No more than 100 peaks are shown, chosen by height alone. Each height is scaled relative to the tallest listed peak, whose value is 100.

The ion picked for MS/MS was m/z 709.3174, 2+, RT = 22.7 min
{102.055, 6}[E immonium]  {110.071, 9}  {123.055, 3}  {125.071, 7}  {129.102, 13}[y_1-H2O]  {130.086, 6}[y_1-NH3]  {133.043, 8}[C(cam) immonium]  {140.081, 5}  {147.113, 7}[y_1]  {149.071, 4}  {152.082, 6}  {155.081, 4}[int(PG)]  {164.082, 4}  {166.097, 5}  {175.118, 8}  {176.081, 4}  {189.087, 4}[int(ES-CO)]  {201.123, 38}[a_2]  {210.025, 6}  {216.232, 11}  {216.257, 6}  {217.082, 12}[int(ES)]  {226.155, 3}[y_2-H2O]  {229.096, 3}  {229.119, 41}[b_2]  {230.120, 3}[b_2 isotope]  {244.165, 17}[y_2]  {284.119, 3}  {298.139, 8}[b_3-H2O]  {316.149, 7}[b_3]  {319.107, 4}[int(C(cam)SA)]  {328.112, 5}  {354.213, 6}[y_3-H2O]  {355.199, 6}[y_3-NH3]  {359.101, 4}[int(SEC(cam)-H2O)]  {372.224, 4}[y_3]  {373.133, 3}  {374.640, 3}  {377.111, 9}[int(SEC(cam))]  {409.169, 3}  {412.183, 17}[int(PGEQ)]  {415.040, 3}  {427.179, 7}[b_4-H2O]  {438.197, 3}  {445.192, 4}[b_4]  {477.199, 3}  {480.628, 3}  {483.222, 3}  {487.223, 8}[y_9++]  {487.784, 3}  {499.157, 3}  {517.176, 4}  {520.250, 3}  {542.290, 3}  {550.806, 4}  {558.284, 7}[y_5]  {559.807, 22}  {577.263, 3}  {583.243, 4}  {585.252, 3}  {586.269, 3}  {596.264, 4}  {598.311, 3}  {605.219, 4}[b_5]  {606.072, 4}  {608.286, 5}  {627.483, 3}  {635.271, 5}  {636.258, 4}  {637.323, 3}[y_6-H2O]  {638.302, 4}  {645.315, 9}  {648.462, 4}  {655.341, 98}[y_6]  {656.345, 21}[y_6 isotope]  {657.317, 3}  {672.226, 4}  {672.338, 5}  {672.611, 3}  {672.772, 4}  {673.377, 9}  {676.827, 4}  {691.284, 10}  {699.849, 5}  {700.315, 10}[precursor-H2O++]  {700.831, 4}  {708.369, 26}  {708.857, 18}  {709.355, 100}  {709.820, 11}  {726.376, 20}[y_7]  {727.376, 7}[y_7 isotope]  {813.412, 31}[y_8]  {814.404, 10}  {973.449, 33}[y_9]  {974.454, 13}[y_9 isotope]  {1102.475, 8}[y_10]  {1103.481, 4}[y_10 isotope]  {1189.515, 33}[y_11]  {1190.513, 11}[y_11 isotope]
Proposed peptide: VESEC(cam)SAPGEQPK
Match confidence: 0.99
Mods: carbamidomethylation on C5
Molecular formula: C57H92N16O24S
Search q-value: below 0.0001
Measured neutral mass: 1416.620 Da
Order not fixed by the main ion series: V1-E2, G9-E10

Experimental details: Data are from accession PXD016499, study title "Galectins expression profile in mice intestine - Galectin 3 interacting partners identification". The sample was obtained from Mus musculus. Conditions of this sample: strain: C57BL/6; material: jejunum enterocytes. Digestion enzyme: trypsin. Tandem mass spectra were obtained by HCD.